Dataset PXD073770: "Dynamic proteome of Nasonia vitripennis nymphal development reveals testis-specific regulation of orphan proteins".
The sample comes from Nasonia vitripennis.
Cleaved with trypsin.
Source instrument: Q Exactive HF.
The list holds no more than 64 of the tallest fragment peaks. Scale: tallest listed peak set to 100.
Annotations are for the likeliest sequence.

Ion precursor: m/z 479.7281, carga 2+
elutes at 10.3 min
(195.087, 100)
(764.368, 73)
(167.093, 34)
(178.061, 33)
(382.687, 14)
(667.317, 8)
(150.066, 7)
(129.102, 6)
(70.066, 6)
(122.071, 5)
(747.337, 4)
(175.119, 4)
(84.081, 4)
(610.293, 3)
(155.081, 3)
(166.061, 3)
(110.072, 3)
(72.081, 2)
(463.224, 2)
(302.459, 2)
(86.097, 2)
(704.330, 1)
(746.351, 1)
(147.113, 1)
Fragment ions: b2 at 195.087, y7 at 764.368, a2 at 167.093, y7^2+ at 382.687, y6 at 667.317, imm(P) at 70.066, y7-NH3 at 747.337, y1 at 175.119, y5 at 610.293, PG internal at 155.081, imm(H) at 110.072, y4 at 463.224, y7-H2O at 746.351
Best match: GHPGFSSNR
Estimated probability: 99%
Mods: none; Calculated mass: 957.4417 Da; Mass error: -0.0 ppm; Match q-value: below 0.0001; Protein: Ubiquitin carboxyl-terminal hydrolase (100122689, A0A7M7TC85); Protein positions: 408-416; Species: Nasonia vitripennis; Order not fixed by the main ion series: G1-H2, S6-N8